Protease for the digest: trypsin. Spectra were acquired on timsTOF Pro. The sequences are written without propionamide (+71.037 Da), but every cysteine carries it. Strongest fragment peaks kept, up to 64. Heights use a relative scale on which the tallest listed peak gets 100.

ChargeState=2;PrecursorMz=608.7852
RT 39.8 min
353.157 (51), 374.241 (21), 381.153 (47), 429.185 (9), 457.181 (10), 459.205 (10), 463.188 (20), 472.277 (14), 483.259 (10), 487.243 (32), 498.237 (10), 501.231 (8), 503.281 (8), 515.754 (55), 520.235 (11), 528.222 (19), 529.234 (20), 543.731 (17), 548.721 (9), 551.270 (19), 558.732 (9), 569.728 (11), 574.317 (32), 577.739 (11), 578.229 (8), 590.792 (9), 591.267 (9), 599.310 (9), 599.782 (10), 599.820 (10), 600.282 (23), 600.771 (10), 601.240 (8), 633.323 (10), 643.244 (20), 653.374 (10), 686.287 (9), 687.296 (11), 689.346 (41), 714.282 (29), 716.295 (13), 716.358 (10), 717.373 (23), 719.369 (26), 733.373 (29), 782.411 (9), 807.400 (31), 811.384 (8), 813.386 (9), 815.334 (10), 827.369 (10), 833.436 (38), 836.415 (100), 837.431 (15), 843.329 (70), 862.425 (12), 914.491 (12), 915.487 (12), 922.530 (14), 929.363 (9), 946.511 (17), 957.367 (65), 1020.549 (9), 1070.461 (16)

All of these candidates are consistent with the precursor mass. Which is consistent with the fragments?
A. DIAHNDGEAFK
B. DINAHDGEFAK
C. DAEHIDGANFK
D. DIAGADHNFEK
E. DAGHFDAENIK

Which one? E, DAGHFDAENIK. Count of matched b and y ions: 3 for A, 2 for B, 3 for C, 3 for D and 15 for E.

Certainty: almost certain, 99%
Identified fragments:
374.241  y3
503.281  y4
574.317  y5
689.346  y6
836.415  y7
487.243  y8(2+)
515.754  y9(2+)
551.270  y10(2+)
381.153  b4
528.222  b5
643.244  b6
714.282  b7
843.329  b8
957.367  b9
1070.461  b10
353.157  a4
686.287  a7
815.334  a8
599.782  precursor-H2O(2+)
457.181  GHFD internal